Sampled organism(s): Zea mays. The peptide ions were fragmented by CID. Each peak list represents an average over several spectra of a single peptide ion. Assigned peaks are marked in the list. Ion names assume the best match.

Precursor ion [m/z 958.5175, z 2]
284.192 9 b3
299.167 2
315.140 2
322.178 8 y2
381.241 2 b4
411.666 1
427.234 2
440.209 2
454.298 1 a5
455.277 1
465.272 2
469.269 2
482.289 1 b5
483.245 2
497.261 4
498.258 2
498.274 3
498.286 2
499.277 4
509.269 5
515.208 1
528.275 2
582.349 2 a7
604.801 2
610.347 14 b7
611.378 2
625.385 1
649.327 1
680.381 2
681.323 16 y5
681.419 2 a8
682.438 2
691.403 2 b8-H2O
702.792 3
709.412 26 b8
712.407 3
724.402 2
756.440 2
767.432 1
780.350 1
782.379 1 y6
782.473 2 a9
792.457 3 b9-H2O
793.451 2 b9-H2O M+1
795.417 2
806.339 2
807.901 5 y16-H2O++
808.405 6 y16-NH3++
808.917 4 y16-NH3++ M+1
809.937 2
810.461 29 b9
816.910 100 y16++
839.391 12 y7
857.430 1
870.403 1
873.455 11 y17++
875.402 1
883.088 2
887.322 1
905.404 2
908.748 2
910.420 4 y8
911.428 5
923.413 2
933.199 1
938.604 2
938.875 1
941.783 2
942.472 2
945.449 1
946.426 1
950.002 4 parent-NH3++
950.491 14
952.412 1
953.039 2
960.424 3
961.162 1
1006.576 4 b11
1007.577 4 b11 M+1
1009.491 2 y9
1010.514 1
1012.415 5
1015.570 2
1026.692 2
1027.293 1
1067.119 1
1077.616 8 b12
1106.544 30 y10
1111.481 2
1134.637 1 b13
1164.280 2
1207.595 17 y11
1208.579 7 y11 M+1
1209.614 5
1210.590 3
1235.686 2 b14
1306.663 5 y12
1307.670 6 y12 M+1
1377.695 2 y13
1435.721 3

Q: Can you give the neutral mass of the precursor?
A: That works out to 1915.020 Da: (m/z − 1.00728) × 2.

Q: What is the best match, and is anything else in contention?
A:
1) GLIPTGAVTPVAGTPFDFR | 0.99

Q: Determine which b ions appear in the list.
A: b3, b4, b5, b7, b8, b9, b11, b12, b13 and b14.

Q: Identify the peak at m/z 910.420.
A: m/z 910.420, ion y8, the last 8 residues (AGTPFDFR), charge 1+.

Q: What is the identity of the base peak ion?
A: The peak at m/z 816.910 is y16++: the last 16 residues (PTGAVTPVAGTPFDFR), charge 2+.